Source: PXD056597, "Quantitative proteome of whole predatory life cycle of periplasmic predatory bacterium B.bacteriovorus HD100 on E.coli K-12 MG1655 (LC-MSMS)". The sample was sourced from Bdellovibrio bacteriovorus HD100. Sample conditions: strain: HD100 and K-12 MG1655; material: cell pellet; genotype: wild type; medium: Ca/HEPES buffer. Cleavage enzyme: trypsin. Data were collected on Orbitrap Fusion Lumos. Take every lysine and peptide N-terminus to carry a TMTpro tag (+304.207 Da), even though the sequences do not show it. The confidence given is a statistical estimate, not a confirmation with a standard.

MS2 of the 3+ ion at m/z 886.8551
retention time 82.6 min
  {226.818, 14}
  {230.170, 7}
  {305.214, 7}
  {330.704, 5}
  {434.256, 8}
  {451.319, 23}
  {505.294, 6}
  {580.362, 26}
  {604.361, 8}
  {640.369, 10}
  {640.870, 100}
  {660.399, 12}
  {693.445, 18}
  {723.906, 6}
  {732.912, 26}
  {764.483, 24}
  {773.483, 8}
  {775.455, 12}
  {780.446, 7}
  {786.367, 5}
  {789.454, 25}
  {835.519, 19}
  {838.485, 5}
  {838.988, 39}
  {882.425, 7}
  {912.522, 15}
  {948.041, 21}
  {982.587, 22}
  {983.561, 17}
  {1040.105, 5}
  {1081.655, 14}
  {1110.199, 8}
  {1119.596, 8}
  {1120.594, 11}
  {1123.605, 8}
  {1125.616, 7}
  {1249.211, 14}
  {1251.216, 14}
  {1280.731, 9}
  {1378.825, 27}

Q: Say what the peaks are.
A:
m/z 451.319: y1 +K
m/z 580.362: y2 +E
m/z 693.445: y3 +I
m/z 764.483: y4 +A
m/z 835.519: y5 +A
m/z 982.587: y6 +F
m/z 1081.655: y7 +V
m/z 1378.825: y10 +PSI
m/z 434.256: b1 +E
m/z 505.294: b2 +A
m/z 604.361: b3 +V
m/z 1280.731: b6 +EKD
m/z 640.870: b6++
m/z 732.912: b8++ +PS
m/z 789.454: b9++ +I
m/z 838.988: b10++ +V
m/z 912.522: b11++ +F
m/z 948.041: b12++ +A
m/z 983.561: b13++ +A
m/z 1040.105: b14++ +I
m/z 723.906: b8-H2O++
m/z 780.446: b9-H2O++
m/z 305.214: whole tag

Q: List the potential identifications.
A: EAVEKDPSIVFAAIEK
P(correct): 99%

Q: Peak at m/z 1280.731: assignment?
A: m/z 1280.731 = b6; the first 6 residues (EAVEKD), charge 1+.

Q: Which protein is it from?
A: Disulfide interchange protein (Bd0789, Q6MPQ8), residues 28 to 43.

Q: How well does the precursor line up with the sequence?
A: Calculated m/z 886.8560 implies an error of -1.0 ppm.